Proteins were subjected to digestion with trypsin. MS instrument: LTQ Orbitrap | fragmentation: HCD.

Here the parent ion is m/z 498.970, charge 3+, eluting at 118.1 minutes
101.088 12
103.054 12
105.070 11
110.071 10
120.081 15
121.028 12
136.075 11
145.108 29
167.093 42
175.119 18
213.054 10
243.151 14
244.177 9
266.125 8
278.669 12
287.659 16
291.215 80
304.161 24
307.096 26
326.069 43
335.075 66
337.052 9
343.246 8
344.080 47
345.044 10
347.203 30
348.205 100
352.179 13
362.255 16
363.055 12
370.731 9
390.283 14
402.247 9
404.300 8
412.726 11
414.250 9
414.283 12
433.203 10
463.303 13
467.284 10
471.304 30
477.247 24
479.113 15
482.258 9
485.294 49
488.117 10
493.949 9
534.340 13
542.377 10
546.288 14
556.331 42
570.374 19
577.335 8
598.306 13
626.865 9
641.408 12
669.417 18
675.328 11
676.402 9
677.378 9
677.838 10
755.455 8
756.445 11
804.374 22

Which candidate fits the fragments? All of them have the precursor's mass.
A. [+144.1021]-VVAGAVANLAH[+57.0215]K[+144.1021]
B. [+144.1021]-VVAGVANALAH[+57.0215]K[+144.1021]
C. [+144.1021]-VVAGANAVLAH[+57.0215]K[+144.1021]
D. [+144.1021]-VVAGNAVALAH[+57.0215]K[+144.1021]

Candidate B, [+144.1021]-VVAGVANALAH[+57.0215]K[+144.1021]. The counts of b and y ions that match are 11 for A, 14 for B, 10 for C and 12 for D.

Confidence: 90%
Assignments: 291.22 y1, 485.29 y2, 243.15 y2^2, 556.33 y3, 278.67 y3^2, 669.42 y4, 370.73 y5^2, 244.18 b1, 343.25 b2, 414.28 b3, 471.30 b4, 570.37 b5, 641.41 b6, 755.46 b7, 467.28 y2-H2O, 542.38 a5, 110.07 H immonium, 145.11 cleaved tag